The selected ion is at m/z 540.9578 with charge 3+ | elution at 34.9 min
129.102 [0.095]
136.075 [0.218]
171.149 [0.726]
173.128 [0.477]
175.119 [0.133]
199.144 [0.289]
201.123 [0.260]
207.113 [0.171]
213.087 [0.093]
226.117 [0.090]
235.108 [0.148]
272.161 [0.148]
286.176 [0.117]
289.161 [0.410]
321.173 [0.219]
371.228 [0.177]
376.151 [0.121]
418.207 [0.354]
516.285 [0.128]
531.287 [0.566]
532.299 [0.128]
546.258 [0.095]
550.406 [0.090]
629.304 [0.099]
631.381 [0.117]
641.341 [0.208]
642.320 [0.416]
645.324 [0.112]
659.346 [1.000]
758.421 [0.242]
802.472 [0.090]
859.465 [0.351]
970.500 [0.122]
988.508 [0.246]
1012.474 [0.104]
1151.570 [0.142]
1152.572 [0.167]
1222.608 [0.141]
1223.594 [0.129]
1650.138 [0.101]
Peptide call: VVSIAYETVQLENR - firm
Mods: none; Calculated mass: 1619.8519 Da; Intensity explained: 82%; Stretches of unproven order: none
Marked peaks: {"y(1) +R": 175.119, "y(2) +N": 289.161, "y(3) +E": 418.207, "y(4) +L": 531.287, "y(5) +Q": 659.346, "y(6) +V": 758.421, "y(7) +T": 859.465, "y(8) +E": 988.508, "y(9) +Y": 1151.570, "y(10) +A": 1222.608, "b(2) +VV": 199.144, "b(3) +S": 286.176, "y(5)-H2O": 641.341, "y(5)-NH3": 642.320, "y(5)-H2O²⁺": 321.173, "y(8)-H2O": 970.500, "a(2)": 171.149, "int. SI-CO": 173.128, "int. SI": 201.123, "int. AY-CO": 207.113, "int. AY": 235.108, "int. SIA": 272.161, "int. VSIA": 371.228, "imm. Y": 136.075, "y(9) M+1": 1152.572}

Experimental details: Protein digestion was performed with trypsin. How were the spectra acquired? On Q Exactive HF, using HCD.